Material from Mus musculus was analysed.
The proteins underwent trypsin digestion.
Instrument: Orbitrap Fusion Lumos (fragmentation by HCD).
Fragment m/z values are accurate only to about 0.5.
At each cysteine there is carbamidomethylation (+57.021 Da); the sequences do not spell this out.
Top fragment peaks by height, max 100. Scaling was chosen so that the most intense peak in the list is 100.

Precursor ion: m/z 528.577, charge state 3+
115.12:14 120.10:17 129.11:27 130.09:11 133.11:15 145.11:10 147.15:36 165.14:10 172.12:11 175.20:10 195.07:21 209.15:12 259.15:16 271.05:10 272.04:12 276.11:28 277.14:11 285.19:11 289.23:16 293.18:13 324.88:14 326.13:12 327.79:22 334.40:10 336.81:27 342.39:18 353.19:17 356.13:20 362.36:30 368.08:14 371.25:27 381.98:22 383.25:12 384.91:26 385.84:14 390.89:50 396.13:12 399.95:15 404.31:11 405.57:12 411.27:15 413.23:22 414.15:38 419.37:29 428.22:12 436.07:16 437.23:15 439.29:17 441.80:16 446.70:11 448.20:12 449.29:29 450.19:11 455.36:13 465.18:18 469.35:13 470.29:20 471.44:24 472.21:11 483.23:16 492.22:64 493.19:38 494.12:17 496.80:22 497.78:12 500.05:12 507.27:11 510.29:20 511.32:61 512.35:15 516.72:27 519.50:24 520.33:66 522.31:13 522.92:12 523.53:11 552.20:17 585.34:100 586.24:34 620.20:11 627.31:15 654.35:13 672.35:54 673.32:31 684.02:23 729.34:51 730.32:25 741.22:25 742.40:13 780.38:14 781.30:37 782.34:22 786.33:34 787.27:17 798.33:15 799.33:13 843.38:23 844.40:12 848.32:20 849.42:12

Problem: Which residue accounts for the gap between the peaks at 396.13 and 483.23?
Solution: Here the gap is 87.10, a match for serine (S) with its residue mass of 87.03.

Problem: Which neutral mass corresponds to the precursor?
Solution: The calculation (m/z − 1.00728) × 3 returns 1582.709 Da.

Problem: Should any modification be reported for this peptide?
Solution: Nope.

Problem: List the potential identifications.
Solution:
1) GHSGGSSGGGGGGSGGGPGIK 99%

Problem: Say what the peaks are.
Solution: 147.15 (y1+), 414.15 (y4+), 585.34 (y7+), 672.35 (y8+), 729.34 (y9+), 786.33 (y10+), 843.38 (y11+), 195.07 (b2+), 396.13 (b5+), 483.23 (b6+), 741.22 (b10+), 371.25 (b10++), 798.33 (b11+), 428.22 (b12++), 510.29 (y6-H2O+), 465.18 (b6-H2O+), 552.20 (b7-H2O+), 586.24 (y7+ isotope), 730.32 (y9+ isotope), 742.40 (b10+ isotope), 787.27 (y10+ isotope), 844.40 (y11+ isotope)

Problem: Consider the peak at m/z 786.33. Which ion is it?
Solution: m/z 786.33 represents y10+, namely the last 10 residues (GGSGGGPGIK), charge 1+.

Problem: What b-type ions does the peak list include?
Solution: b2, b5, b6, b10, b11 and b12.